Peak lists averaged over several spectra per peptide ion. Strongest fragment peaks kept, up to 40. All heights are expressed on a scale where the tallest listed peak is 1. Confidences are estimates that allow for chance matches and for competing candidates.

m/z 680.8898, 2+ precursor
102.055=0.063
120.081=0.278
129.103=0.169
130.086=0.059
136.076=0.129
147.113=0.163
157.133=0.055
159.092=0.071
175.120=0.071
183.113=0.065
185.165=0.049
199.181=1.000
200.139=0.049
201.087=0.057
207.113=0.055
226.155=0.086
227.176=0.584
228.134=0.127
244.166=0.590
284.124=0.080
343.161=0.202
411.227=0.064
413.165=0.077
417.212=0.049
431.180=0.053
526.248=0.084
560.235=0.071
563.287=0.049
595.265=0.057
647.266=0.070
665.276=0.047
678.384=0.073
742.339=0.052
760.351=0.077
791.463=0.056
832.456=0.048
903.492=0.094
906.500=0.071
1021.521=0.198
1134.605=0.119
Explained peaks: y1 at 147.11, y2 at 244.17, y6 at 678.38, y7 at 791.46, y8 at 906.50, y9 at 1021.52, y10 at 1134.61, b2 at 227.18, y1-H2O at 129.10, y1-NH3 at 130.09, y2-H2O at 226.16, a2 at 199.18, internal DDLS at 431.18, immonium F at 120.08
Hits:
1. LLIDDLSFSIPK | probable
2. LLIDS(+27.99)LSFSIPK | outside chance
Mods: none
Molecular formula: C64H105N13O19
Theoretical neutral mass: 1359.7650 Da
Explained intensity: 65%

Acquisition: Organism: Escherichia coli. Tandem mass spectra were obtained by HCD.